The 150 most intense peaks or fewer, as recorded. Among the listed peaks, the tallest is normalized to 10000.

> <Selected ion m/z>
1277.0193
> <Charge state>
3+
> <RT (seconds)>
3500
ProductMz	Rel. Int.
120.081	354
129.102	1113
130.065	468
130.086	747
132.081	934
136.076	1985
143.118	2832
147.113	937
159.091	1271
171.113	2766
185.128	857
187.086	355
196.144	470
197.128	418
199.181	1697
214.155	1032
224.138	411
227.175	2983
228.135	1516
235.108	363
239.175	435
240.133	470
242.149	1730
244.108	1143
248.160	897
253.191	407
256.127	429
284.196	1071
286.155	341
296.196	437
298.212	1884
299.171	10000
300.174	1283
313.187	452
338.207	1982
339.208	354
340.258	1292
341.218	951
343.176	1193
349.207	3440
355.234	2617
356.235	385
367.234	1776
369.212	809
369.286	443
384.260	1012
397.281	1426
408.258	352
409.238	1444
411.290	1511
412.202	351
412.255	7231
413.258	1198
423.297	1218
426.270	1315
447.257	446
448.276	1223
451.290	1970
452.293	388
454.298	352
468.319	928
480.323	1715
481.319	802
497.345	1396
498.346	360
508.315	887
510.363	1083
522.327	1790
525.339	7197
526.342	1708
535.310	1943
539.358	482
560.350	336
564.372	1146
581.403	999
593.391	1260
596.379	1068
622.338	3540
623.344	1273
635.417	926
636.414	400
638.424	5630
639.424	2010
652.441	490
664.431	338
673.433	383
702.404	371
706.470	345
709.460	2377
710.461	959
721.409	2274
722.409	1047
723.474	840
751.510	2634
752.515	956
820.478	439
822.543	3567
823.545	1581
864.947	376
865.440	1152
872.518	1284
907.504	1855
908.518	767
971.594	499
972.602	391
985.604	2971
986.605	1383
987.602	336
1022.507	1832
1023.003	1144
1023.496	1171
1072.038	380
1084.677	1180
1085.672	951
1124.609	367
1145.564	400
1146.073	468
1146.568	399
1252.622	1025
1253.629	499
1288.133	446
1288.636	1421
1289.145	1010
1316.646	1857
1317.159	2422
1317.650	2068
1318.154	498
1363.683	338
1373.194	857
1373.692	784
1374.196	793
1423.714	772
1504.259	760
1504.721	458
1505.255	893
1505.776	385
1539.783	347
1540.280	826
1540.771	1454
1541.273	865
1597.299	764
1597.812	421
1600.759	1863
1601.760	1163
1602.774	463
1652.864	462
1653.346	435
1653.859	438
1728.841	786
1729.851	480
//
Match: AVQLLILAYVIGWVFVWEKGYQETDSVVSSVTTK (firm, 99%)
Modified residues: none
Molecular formula: C181H278N40O51
Mass error: -0.8 ppm
Share of listed intensity explained: 72%
Protein match: P2X purinoceptor 4 (P2RX4, Q99571)
Organism: Homo sapiens
Stretches of unproven order: A1-V2, W13-V14, W17-E18, G20-Q22, E23-D25
Fragment ions:
299.171 b3
412.255 b4
525.339 b5
638.424 b6
822.543 b8
622.338 y6
349.207 y3
227.175 int. LL
985.604 b9
143.118 a2
171.113 b2
751.510 b7
355.234 int. QLL
1317.159 y23++ isotope
721.409 y7
1317.650 y23++ 2nd isotope
639.424 b6 isotope
136.076 immonium Y
535.310 y5
298.212 int. ILA
1600.759 y15
1316.646 y23++
907.504 y9
1022.507 y18++
242.149 int. QL
526.342 b5 isotope
199.181 int. LL-CO
823.545 b8 isotope
228.135 int. VQ
1540.771 y27++ 2nd isotope
497.345 a5
986.605 b9 isotope
340.258 int. LLI
300.174 b3 isotope
623.344 y6 isotope
159.091 immonium W
448.276 y4
413.258 b4 isotope
343.176 int. GWV
1084.677 b10
1023.496 y18++ 2nd isotope
1601.760 y15 isotope
1023.003 y18++ isotope
244.108 int. GW
129.102 y1-H2O
722.409 y7 isotope
214.155 int. QL-CO
1252.622 y12
384.260 a4
752.515 b7 isotope
341.218 int. VQL
1085.672 b10 isotope
147.113 y1
468.319 int. QLLI
248.160 y2
508.315 b5-NH3
1541.273 y27++ 3rd isotope
185.128 int. LA
1373.194 y24++
1540.280 y27++ isotope
1374.196 y24++ 2nd isotope
1728.841 y16
1373.692 y24++ isotope
1504.259 y26++
130.086 y1-NH3
1253.629 y12 isotope
1318.154 y23++ 3rd isotope
1729.851 y16 isotope
1146.073 y20++ isotope
1602.774 y15 2nd isotope
1652.864 y29++
447.257 int. LAYV
1288.133 y22++
820.478 y8
1145.564 y20++
1146.568 y20++ 2nd isotope
356.235 int. QLL isotope
1072.038 y19++
864.947 y16++
235.108 int. AY
498.346 a5 isotope
120.081 immonium F
1539.783 y27++
286.155 int. WV
987.602 b9 2nd isotope

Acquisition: Sample organism: Homo sapiens. Digestion: trypsin. Fragmentation technique: HCD.